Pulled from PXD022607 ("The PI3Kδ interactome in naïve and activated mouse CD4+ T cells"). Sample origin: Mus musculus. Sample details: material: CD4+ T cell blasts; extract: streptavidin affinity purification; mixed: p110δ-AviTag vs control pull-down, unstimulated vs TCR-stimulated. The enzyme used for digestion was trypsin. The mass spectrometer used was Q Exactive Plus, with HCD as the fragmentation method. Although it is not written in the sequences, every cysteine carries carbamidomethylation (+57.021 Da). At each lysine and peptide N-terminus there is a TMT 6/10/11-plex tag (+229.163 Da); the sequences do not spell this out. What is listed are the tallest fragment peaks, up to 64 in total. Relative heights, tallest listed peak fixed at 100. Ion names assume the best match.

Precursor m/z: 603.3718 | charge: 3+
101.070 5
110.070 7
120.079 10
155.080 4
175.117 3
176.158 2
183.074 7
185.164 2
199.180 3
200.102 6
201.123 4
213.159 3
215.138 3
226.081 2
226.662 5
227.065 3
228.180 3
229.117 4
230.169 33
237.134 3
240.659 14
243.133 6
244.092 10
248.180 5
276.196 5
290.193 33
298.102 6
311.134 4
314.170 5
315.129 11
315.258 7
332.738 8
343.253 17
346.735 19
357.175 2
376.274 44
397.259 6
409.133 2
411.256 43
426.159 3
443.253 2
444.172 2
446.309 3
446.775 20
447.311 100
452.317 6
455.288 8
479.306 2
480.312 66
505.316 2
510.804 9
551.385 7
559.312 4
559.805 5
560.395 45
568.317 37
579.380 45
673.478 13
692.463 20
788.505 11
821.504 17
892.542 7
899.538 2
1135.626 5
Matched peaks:
- Imm-Q, 101.07
- Imm-H, 110.07
- internal-VL-CO, 185.16
- internal-AQ, 200.10
- internal-DL-CO, 201.12
- internal-VL, 213.16
- internal-LE-CO, 215.14
- internal-DL, 229.12
- cleaved tag, 230.17
- internal-HV, 237.13
- b2 2+, 240.66
- internal-LE, 243.13
- internal-QD, 244.09
- b3 2+, 290.19
- internal-LEA, 314.17
- internal-AQD, 315.13
- a1, 315.26
- b1, 343.25
- b4 2+, 346.74
- internal-QDL, 357.18
- y1, 376.27
- b5 2+, 411.26
- internal-EAQD, 444.17
- b6 2+, 446.78
- y2, 447.31
- a2, 452.32
- b2, 480.31
- b7 2+, 510.80
- a3, 551.39
- b8-H2O 2+, 559.31
- b8-NH3 2+, 559.81
- y3, 560.40
- b8 2+, 568.32
- b3, 579.38
- y4, 673.48
- b4, 692.46
- y5, 788.51
- b5, 821.50
- b6, 892.54
- y6-NH3, 899.54
- b8, 1135.63
ID: IHVLEAQDLIAK (confident, 99%)
Calculated monoisotopic mass: 1807.0973 Da
Bonds covered: 11 of 11
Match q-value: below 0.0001
Protein match: Extended synaptotagmin-1 (Esyt1, Q3U7R1)
Location: 638-649